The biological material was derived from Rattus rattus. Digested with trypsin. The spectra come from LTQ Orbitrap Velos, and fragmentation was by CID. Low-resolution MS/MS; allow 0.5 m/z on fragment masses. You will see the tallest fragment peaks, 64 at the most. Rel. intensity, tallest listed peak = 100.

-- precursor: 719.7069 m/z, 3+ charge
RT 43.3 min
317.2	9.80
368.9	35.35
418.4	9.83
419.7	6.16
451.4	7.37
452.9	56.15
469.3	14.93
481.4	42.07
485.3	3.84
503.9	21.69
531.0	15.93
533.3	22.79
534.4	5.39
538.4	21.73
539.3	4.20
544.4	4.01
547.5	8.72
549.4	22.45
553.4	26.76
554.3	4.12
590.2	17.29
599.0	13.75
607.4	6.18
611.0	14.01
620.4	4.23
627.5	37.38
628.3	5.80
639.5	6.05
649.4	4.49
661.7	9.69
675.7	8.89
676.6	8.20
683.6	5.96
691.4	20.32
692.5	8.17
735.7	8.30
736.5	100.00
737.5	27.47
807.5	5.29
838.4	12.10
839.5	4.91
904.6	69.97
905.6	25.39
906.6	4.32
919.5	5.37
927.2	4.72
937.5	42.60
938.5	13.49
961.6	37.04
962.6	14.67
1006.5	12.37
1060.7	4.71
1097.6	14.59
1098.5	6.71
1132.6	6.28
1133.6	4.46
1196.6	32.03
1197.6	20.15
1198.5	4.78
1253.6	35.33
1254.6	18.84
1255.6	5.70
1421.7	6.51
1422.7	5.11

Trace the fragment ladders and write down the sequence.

Converting the precursor at m/z 719.7069 (3+) to neutral mass gives 2156.099 Da.

y ions, from the C-terminus, starting at water plus a proton (19.018):
y1 451.4: +432.4 = K(+304.21)
y2 538.4: +87.0 = S
y3 639.5: +101.1 = T
y4 736.5: +97.0 = P
y5 807.5: +71.0 = A
y6 904.6: +97.1 = P
y7 961.6: +57.0 = G
y8 1060.7: +99.1 = V
The whole peptide (MH+) lies 1096.4 above the last y ion, matching a gap, left open

Reading from the N-terminal end, the b series starts at a proton (1.007):
b 838.4: +837.4 = a gap consistent with K(+304.21) + T, after taking off the terminal +304.21
b 937.5: +99.1 = V
b 1097.6: +160.1 = C(+57.02)
b 1196.6: +99.0 = V
b 1253.6: +57.0 = G
b 1421.7: +168.1 = a gap consistent with A + P

Result: [gap 837.4]VC[+57.0215]VGPAPTSK[+304.2054], incomplete where a mass is shown.

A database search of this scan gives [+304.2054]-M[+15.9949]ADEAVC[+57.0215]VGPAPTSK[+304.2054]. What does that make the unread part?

The gap of 837.4 is [+304.2054]-M[+15.9949]ADEA, calculated 837.385.
Calculated mass 2156.107 Da; observed 2156.099 Da.

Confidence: 0.99
Annotated peaks: 368.9 (y4^2); 451.4 (y1); 452.9 (y6^2); 469.3 (b6^2); 481.4 (y7^2); 531.0 (y8^2); 538.4 (y2); 539.3 (y2+i); 549.4 (b7^2); 599.0 (b8^2); 611.0 (y9^2); 620.4 (b3-H2O); 627.5 (b9^2); 639.5 (y3); 675.7 (b10^2); 736.5 (y4); 737.5 (y4+i); 807.5 (y5); 838.4 (b5); 839.5 (b5+i); 904.6 (y6); 905.6 (y6+i); 919.5 (b6-H2O); 937.5 (b6); 938.5 (b6+i); 961.6 (y7); 962.6 (y7+i); 1060.7 (y8); 1097.6 (b7); 1098.5 (b7+i); 1196.6 (b8); 1197.6 (b8+i); 1253.6 (b9); 1254.6 (b9+i); 1421.7 (b11); 1422.7 (b11+i)